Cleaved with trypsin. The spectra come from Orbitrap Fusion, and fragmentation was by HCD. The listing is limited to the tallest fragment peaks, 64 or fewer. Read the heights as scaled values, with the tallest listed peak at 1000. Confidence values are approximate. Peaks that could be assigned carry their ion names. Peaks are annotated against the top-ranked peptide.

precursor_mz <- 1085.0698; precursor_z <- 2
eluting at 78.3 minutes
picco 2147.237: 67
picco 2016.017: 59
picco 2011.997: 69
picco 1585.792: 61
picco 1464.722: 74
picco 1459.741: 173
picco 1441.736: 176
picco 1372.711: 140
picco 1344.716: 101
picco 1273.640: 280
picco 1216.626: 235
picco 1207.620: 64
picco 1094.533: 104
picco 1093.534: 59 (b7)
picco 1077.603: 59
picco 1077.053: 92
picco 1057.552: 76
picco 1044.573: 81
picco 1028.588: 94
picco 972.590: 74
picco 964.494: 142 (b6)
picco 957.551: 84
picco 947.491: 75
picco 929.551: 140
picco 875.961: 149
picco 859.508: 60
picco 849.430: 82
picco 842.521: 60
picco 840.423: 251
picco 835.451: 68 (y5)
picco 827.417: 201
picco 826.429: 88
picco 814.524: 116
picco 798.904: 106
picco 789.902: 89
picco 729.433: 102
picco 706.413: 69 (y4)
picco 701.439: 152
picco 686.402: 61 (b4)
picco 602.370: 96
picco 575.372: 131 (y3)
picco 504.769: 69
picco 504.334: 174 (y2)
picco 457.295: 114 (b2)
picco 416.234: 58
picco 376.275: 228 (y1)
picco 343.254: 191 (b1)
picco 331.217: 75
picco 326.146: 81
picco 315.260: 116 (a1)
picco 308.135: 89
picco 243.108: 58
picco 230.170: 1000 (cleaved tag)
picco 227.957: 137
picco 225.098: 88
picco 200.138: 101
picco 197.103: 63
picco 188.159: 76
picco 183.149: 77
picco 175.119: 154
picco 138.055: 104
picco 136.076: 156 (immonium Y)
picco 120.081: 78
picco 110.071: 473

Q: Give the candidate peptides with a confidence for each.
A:
1. [+229.1629]-INQTYDELQEMAQK[+229.1629] - confident, 99%